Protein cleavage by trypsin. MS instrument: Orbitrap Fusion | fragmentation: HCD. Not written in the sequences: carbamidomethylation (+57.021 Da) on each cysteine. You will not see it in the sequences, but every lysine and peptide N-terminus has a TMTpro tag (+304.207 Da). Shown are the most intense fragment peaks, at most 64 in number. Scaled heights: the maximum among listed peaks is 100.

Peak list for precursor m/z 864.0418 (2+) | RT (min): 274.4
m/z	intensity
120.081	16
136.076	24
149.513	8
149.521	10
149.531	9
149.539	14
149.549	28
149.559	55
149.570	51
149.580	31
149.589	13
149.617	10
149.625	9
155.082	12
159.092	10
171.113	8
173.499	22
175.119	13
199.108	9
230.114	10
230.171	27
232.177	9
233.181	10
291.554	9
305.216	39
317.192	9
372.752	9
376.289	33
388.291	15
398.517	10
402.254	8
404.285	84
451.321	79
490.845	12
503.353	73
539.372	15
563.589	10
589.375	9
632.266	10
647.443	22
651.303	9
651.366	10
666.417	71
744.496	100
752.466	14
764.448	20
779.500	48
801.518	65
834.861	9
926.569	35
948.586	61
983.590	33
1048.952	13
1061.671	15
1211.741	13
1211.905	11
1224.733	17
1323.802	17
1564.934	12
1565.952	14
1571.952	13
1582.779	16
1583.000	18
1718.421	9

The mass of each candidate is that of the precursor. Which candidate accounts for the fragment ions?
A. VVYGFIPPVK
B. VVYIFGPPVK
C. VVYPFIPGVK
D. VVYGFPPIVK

B, sequence VVYIFGPPVK. For the b and y ions, the match counts are 10 for A, 14 for B, 7 for C and 7 for D.

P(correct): 99%
Assigned peaks: [(451.321, "y1"), (647.443, "y3"), (744.496, "y4"), (801.518, "y5"), (948.586, "y6"), (1061.671, "y7"), (1224.733, "y8"), (1323.802, "y9"), (404.285, "b1"), (503.353, "b2"), (666.417, "b3"), (779.500, "b4"), (926.569, "b5"), (983.590, "b6"), (376.289, "a1"), (155.082, "internal GP"), (120.081, "Imm-F"), (136.076, "Imm-Y"), (305.216, "cleaved tag")]